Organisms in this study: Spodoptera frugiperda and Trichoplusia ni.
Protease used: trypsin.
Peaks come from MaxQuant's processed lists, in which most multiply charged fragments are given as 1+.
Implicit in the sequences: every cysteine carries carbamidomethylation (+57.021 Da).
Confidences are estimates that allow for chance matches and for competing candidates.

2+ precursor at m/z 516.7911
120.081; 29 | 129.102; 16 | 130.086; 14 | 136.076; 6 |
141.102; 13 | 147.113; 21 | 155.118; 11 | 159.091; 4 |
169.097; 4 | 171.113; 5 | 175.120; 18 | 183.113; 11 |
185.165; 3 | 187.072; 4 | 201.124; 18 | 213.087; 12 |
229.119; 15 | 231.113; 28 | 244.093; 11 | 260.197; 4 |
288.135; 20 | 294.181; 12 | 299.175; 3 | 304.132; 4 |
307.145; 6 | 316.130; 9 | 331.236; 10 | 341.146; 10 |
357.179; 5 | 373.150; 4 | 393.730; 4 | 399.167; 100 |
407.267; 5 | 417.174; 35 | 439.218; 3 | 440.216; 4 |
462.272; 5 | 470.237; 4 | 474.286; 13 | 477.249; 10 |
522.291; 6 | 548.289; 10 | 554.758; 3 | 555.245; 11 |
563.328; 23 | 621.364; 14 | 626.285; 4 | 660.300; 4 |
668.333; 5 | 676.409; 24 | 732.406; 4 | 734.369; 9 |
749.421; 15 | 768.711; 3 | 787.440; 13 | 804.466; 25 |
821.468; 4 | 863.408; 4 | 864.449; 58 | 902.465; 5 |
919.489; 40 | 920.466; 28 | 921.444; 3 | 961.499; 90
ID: IDQLTMAIK [secure]
Modifications: none
Elemental formula: C45H81N11O14S
Monoisotopic mass: 1031.5685 Da
Mass error: -0.8 ppm
Intensity explained: 27%
Cleavages seen: 8 of 8
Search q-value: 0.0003
From protein: phosphorylase kinase (LOC113503033, A0A7E5WKH3)
Measured neutral mass: 1031.568 Da
Stretches of unproven order: none
Peak identities: y1-H2O+ 129.102, y1-NH3+ 130.086, y1+ 147.113, a2+ 201.124, b2+ 229.119, y2+ 260.197, int. TMA 304.132, y3+ 331.236, b3+ 357.179, y7-H2O++ 393.730, y4+ 462.272, y5+ 563.328, y6+ 676.409, y7-NH3+ 787.440, y7+ 804.466, y8-NH3+ 902.465, y8+ 919.489